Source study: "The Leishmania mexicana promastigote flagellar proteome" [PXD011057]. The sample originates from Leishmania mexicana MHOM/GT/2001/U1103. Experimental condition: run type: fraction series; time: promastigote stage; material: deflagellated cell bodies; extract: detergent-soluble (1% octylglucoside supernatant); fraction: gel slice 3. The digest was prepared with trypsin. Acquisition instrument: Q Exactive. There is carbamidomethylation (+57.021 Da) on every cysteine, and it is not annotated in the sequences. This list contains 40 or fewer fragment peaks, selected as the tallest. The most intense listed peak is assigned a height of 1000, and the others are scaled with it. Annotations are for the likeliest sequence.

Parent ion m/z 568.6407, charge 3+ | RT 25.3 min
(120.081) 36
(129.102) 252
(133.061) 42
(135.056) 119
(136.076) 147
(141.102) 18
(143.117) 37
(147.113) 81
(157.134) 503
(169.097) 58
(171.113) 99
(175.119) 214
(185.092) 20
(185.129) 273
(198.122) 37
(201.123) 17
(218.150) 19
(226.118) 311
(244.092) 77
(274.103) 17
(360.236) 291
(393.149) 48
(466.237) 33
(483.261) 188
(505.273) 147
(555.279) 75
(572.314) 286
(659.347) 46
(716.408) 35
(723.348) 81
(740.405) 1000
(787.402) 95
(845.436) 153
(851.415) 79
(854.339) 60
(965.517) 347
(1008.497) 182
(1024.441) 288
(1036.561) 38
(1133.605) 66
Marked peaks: y1 +R (175.119); y3 +GK (360.236); y5 +PD (572.314); y7 +PA (740.405); y9 +PQ (965.517); y9++ (483.261); y10 +A (1036.561); y11 +P (1133.605); b2 +AI (185.129); a2 (157.134); int PA-CO (141.102); int LG-CO (143.117); int PA (169.097); int LG (171.113); int SP (185.092); int PQ-CO (198.122); int PQ (226.118); int GES (274.103)
Possible identities:
#1 AILGESPAPQPAPDGKR, 99%
PTMs: none
Calculated monoisotopic mass: 1702.9002 Da
Precursor mass error: +0.0 ppm
Intensity explained: 64%
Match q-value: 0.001
Protein match: Elongation of fatty acids protein (LMXM_14_0670, E9APR2)
Protein positions: 44-60
Organism: Leishmania mexicana
Stretches of unproven order: A1-I2, L3-S6, P9-Q10, P11-A12, P13-D14, G15-K16